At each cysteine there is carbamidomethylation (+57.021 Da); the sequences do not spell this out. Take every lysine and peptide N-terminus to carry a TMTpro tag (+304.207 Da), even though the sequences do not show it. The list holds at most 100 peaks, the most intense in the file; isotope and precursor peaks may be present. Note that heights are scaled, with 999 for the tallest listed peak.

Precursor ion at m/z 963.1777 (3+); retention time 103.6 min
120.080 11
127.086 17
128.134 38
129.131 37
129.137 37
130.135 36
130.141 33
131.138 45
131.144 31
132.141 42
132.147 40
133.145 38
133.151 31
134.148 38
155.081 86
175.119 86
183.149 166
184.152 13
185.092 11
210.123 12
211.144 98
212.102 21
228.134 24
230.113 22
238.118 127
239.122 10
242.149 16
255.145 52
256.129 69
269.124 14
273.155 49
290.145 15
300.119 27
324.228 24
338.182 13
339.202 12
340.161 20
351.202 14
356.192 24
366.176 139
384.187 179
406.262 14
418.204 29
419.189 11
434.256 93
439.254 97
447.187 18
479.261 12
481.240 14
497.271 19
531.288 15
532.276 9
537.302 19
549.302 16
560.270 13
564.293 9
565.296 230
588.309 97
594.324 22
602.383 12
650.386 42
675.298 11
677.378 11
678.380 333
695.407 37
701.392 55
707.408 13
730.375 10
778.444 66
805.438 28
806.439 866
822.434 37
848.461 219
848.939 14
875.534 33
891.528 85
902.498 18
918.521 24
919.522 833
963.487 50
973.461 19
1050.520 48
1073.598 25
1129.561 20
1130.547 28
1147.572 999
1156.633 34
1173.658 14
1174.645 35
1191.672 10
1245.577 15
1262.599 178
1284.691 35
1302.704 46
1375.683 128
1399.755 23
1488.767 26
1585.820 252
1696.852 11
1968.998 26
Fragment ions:
  1147.57 y10
  806.44 b4
  919.52 b5
  678.38 b3
  1585.82 y14
  565.30 b2
  848.46 y7
  384.19 internal PGTQ
  1262.60 y11
  183.15 internal LP-CO
  1375.68 y12
  238.12 internal PGT-H2O
  211.14 internal LP
  588.31 y5
  439.25 internal PILD
  434.26 b1
  155.08 internal PG
  175.12 y1
  891.53 a5
  256.13 internal PGT
  778.44 a4
  701.39 y6
  1050.52 y9
  1302.70 b9
  131.14 reporter ion
  650.39 a3
  132.14 reporter ion
  132.15 reporter ion
  134.15 reporter ion
  128.13 reporter ion
  133.15 reporter ion
  129.14 reporter ion
  129.13 reporter ion
  130.14 reporter ion
  1174.65 b8
  1284.69 b9-H2O
  1156.63 b8-H2O
  130.14 reporter ion
  133.15 reporter ion
  131.14 reporter ion
  418.20 y3
  1130.55 y10-NH3
  300.12 internal DPS
  1488.77 y13
  1969.00 y18
  1073.60 b7
  324.23 internal PIL
  1399.76 b10
  594.32 internal PGTQPI
  230.11 internal TQ
  212.10 internal TQ-H2O
  1129.56 y10-H2O
  537.30 a2
  447.19 internal PSDF
  902.50 b5-NH3
  127.09 internal PG-CO
  242.15 internal IQ
  1245.58 y11-NH3
  531.29 y4
  290.15 y2
  351.20 y6^2+
  406.26 a1
  481.24 internal PGTQP
  560.27 internal PSDFL
  184.15 internal LP-CO isotope
  339.20 internal QLP
  1696.85 y15-NH3
  185.09 internal PS
  120.08 imm(F)
  239.12 internal PGT-H2O isotope
Best candidate: EMIQLPGTQPILDPSDFLGLQDR (0.99)
Molecular formula: C122[13C]7H208N30[15N]2O40S | Theoretical neutral mass: 2886.5122 Da | Error: -0.3 ppm | Explained intensity: 90% | Backbone bonds with an ion: 20 of 22 | Taxon: Rattus norvegicus | Neutral mass: 2886.511 Da | Stretches of unproven order: P6-G7, S15-D16

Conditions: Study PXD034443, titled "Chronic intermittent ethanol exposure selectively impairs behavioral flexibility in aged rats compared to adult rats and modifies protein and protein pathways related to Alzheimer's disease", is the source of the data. The sample is from Rattus norvegicus. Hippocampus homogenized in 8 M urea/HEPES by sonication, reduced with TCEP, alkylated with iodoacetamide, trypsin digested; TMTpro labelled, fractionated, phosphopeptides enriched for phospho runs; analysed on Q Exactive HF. Recorded for this sample: material: hippocampus; time: aged (70 weeks old at start); tmt mix: ethanol gavage and water gavage rats; fraction: 17. Digested with trypsin. The spectra were recorded on Q Exactive HF.